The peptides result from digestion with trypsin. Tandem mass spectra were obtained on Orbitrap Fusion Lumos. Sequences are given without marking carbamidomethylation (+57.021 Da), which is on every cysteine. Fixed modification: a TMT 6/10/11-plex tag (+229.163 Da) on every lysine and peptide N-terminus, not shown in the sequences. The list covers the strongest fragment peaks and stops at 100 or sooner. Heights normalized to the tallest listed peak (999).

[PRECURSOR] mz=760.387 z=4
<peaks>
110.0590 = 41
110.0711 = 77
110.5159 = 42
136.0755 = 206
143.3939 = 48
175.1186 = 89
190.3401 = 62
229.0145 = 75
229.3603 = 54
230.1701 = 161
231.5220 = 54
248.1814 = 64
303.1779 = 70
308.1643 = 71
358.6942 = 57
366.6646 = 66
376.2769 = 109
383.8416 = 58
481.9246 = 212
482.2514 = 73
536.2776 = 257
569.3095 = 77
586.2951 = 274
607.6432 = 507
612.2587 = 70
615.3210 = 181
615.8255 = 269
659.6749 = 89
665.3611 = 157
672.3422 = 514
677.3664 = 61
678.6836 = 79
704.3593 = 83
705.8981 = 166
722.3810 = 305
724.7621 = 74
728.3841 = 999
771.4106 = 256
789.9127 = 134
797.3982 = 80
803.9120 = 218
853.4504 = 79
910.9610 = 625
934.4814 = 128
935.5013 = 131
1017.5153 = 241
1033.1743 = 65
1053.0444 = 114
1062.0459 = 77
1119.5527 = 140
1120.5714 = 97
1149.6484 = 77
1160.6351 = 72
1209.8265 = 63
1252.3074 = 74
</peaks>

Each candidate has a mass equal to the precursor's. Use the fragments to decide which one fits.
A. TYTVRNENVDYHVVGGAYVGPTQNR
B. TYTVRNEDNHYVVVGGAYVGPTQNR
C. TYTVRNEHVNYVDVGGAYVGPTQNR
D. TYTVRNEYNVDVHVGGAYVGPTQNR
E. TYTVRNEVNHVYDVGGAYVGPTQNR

C

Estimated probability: 99%
Peak labels: 175.1186 is y1+; 615.3210 is y5+; 308.1643 is y5++; 672.3422 is y6+; 771.4106 is y7+; 934.4814 is y8+; 1119.5527 is y11+; 615.8255 is b8++; 665.3611 is b9++; 722.3810 is b10++; 481.9246 is b10+++; 803.9120 is b11++; 536.2776 is b11+++; 853.4504 is b12++; 910.9610 is b13++; 607.6432 is b13+++; 659.6749 is b15+++; 1017.5153 is b16++; 678.6836 is b16+++; 1053.0444 is b17++; 110.0711 is immonium H; 136.0755 is immonium Y; 230.1701 is whole tag